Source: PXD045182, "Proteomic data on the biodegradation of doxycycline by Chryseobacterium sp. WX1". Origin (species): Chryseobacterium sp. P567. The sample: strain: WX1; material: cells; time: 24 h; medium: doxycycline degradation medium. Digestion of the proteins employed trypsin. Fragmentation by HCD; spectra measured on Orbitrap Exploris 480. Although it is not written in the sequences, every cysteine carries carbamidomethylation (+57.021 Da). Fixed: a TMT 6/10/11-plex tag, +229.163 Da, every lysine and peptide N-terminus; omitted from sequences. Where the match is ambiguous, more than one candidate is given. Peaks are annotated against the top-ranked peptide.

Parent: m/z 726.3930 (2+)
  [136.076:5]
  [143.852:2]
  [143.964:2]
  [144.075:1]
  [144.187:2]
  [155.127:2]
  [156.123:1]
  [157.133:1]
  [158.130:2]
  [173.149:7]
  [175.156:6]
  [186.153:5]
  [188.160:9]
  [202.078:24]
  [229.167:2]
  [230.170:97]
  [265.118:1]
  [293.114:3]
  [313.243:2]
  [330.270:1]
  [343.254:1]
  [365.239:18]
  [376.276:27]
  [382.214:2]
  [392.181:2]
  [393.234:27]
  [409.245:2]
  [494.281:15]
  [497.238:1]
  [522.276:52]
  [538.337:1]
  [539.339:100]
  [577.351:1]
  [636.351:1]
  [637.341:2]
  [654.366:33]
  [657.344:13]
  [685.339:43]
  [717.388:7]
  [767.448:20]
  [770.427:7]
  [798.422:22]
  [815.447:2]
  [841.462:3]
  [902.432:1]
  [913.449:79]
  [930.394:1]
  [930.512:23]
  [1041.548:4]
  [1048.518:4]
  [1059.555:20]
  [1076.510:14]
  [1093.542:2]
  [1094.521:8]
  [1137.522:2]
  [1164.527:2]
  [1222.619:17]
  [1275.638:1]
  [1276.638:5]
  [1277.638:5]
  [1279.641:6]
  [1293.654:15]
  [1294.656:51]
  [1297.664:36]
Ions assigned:
y2: 539.339
tag ion: 230.170
b5: 913.449
b2: 522.276
b3: 685.339
y3: 654.366
b1: 393.234
y1: 376.276
y5: 930.512
b4: 798.422
y6: 1059.555
y4: 767.448
a1: 365.239
a2: 494.281
b6: 1076.510
a3: 657.344
a4: 770.427
precursor-H2O^2: 717.388
imm. Y: 136.076
a6: 1048.518
y6-H2O: 1041.548
int EY: 293.114
y3-NH3: 637.341
int YID: 392.181
int EY-CO: 265.118
y3-H2O: 636.351
Peptide: YEYIDYK [0.99]
Modifications: only the fixed ones; Precursor error: -2.4 ppm; Share of listed intensity explained: 73%; Order not fixed by the main ion series: none